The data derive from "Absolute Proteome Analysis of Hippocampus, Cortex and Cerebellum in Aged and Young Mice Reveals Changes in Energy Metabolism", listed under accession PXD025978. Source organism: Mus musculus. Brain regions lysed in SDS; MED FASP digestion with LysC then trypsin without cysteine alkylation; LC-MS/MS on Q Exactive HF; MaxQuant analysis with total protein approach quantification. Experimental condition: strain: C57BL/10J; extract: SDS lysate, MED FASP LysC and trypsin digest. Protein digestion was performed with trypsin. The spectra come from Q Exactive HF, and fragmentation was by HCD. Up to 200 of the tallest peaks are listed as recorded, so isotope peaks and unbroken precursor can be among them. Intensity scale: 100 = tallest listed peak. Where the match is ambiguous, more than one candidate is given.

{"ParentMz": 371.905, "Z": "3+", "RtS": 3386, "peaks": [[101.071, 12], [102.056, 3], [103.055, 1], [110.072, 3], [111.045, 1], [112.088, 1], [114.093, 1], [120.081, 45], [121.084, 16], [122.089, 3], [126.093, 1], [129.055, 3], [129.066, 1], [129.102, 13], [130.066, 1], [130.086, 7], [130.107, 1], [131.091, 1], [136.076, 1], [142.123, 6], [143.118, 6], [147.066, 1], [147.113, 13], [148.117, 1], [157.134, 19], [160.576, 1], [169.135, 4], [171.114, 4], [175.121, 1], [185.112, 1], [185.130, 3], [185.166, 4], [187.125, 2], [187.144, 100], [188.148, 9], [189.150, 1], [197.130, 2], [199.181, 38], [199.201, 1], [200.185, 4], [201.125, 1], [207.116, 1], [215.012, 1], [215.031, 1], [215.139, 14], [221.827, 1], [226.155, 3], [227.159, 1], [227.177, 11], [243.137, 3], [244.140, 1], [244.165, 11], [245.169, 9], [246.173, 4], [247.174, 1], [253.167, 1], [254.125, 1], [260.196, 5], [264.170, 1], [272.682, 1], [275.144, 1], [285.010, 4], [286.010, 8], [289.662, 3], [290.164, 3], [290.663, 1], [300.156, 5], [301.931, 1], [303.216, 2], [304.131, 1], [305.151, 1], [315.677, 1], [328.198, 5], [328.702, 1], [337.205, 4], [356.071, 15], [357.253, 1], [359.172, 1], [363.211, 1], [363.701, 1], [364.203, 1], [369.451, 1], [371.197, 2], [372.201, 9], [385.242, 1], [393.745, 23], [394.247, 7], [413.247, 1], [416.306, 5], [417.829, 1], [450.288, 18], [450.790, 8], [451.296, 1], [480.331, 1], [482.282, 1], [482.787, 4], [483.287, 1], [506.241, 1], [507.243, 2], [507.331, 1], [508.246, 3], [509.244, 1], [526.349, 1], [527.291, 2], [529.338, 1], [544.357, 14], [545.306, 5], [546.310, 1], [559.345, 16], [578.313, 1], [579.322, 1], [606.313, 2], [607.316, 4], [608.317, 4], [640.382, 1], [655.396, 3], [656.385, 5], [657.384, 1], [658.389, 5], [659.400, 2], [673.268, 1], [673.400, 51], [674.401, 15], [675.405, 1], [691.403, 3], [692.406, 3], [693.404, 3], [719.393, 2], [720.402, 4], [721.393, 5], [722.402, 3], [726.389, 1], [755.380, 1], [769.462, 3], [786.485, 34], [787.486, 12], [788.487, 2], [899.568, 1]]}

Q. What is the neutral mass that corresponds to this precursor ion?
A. Neutral mass: 1112.693 Da; formula: (m/z − 1.00728) × 3.

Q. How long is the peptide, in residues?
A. 9 residues long.

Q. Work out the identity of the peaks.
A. [(147.113, "y1"), (303.216, "y2"), (544.357, "y4"), (272.682, "y4^2"), (673.400, "y5"), (337.205, "y5^2"), (786.485, "y6"), (393.745, "y6^2"), (899.568, "y7"), (450.288, "y7^2"), (215.139, "b2"), (129.102, "y1-18"), (130.086, "y1-17"), (526.349, "y4-18"), (264.170, "y4-17^2"), (655.396, "y5-18"), (328.198, "y5-18^2"), (769.462, "y6-17"), (197.130, "b2-18"), (187.144, "a2"), (199.181, "int(II-28)"), (227.177, "int(II)"), (243.137, "int(LE)"), (527.291, "int(EQLR)"), (101.071, "imm(Q)"), (102.056, "imm(E)"), (112.088, "imm(R-17)"), (130.107, "y1-18+i"), (131.091, "y1-17+i"), (148.117, "y1+i"), (188.148, "a2+i"), (189.150, "a2+2i"), (200.185, "int(II-28)+i"), (244.140, "int(LE)+i"), (328.702, "y5-18^2+i"), (394.247, "y6^2+i"), (450.790, "y7^2+i"), (451.296, "y7^2+2i"), (674.401, "y5+i"), (675.405, "y5+2i"), (787.486, "y6+i"), (788.487, "y6+2i")]

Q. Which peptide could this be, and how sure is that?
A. {"TIILEQLRK": "almost certain"}

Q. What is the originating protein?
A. Gamma-aminobutyric acid type B receptor subunit 2 (Gabbr2, Q80T41), residues 467 to 475.